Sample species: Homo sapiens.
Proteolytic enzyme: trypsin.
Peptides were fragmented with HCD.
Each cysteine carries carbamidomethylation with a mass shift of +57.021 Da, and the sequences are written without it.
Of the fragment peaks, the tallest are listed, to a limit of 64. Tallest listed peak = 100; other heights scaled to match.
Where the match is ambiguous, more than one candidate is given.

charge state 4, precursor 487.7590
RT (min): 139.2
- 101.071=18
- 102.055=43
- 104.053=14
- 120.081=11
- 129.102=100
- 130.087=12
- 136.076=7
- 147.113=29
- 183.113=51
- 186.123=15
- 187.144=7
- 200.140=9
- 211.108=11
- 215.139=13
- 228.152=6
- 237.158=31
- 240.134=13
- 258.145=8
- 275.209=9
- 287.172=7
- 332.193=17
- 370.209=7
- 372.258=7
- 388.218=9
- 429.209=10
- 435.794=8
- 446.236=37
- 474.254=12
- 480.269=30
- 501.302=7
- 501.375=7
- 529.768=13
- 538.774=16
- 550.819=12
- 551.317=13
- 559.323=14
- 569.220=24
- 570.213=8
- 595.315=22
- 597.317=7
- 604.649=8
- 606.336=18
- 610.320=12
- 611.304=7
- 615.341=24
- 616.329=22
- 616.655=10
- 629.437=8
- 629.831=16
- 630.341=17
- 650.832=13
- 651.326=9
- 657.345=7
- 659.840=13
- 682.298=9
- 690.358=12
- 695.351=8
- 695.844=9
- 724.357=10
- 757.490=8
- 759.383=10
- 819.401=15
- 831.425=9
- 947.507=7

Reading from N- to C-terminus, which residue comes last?
K, that is, lysine.

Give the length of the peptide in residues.
It contains 17 residues.

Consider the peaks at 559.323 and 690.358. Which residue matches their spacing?
The two peaks differ by 131.035; this matches methionine (M), residue mass 131.040.

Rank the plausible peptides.
TGKTIEELEKEMLNGQK
Est. probability: 99%

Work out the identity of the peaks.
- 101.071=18 imm Q
- 102.055=43 imm E
- 104.053=14 imm M
- 120.081=11 n/a
- 129.102=100 y1-H2O
- 130.087=12 y1-NH3
- 136.076=7 n/a
- 147.113=29 y1
- 183.113=51 n/a
- 186.123=15 int. GK
- 187.144=7 int. TI-CO
- 200.140=9 n/a
- 211.108=11 n/a
- 215.139=13 int. TI
- 228.152=6 n/a
- 237.158=31 n/a
- 240.134=13 n/a
- 258.145=8 y2-NH3
- 275.209=9 n/a
- 287.172=7 b3
- 332.193=17 y3
- 370.209=7 b4-H2O
- 372.258=7 n/a
- 388.218=9 b4
- 429.209=10 y4-NH3
- 435.794=8 n/a
- 446.236=37 y4
- 474.254=12 y8^2
- 480.269=30 n/a
- 501.302=7 b5
- 501.375=7 n/a
- 529.768=13 y9-H2O^2
- 538.774=16 y9^2
- 550.819=12 n/a
- 551.317=13 n/a
- 559.323=14 y5
- 569.220=24 n/a
- 570.213=8 n/a
- 595.315=22 y10^2
- 597.317=7 y15^3
- 604.649=8 n/a
- 606.336=18 n/a
- 610.320=12 n/a
- 611.304=7 n/a
- 615.341=24 n/a
- 616.329=22 y16^3
- 616.655=10 n/a
- 629.437=8 n/a
- 629.831=16 b11^2
- 630.341=17 b6
- 650.832=13 y11-H2O^2
- 651.326=9 y11-NH3^2
- 657.345=7 n/a
- 659.840=13 y11^2
- 682.298=9 n/a
- 690.358=12 y6
- 695.351=8 b12^2
- 695.844=9 n/a
- 724.357=10 y12^2
- 757.490=8 n/a
- 759.383=10 b7
- 819.401=15 y7
- 831.425=9 y14^2
- 947.507=7 y8

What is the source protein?
Glycerol-3-phosphate dehydrogenase 1-like protein (GPD1L, Q8N335), residues 282 to 298.

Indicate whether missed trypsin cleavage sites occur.
2 missed: after K3 and K10.

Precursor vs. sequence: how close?
The error is +4.4 ppm, given a calculated m/z of 487.7568.